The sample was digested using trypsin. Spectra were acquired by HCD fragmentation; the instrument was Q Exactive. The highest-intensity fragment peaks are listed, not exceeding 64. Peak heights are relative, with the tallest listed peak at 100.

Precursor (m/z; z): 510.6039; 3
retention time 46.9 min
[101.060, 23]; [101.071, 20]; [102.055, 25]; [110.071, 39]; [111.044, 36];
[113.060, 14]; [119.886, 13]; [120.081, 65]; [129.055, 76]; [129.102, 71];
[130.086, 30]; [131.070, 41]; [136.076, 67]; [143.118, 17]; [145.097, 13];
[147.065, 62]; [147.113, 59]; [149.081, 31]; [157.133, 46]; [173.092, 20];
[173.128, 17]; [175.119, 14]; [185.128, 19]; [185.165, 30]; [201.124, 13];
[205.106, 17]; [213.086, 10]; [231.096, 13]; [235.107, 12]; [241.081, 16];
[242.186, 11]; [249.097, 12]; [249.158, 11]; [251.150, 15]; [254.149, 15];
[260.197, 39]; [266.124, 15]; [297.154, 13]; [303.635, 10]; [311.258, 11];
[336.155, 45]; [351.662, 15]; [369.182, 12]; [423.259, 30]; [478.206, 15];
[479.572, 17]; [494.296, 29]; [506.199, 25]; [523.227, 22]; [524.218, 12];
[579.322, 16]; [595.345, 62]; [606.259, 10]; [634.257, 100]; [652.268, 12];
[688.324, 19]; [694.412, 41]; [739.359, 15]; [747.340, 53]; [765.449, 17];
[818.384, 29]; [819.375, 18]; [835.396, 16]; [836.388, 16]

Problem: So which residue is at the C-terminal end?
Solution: Residue: lysine (K).

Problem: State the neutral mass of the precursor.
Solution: 1528.790 Da, from (m/z − 1.00728) × 3.

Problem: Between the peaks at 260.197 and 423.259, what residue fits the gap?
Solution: Subtraction gives 163.062, which matches the residue mass of tyrosine (Y) (163.063).

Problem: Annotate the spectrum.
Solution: y1 +K 147.113; y2 +L 260.197; y3 +Y 423.259; y4 +A 494.296; y5 +T 595.345; y6 +V 694.412; y7 +A 765.449; b5 652.268; b7 +LA 836.388; y1-H2O 129.102; y1-NH3 130.086; y2-H2O 242.186; b2-H2O 241.081; b4-H2O 506.199; b5-H2O 634.257; b6-H2O 747.340; b7-H2O 818.384; a1 102.055; a2 231.096; int. TA-CO 145.097; int. LA-CO 157.133; int. TA 173.092; int. VT-CO 173.128; int. LA 185.128; int. VT 201.124; int. AY 235.107; int. QH 266.124; int. TAY 336.155; int. EQHQ 523.227; immonium Q 101.071; immonium H 110.071; immonium Y 136.076

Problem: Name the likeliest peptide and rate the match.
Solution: EEQHQLAVTAYLK (0.99)

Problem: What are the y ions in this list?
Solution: y1, y2, y3, y4, y5, y6 and y7.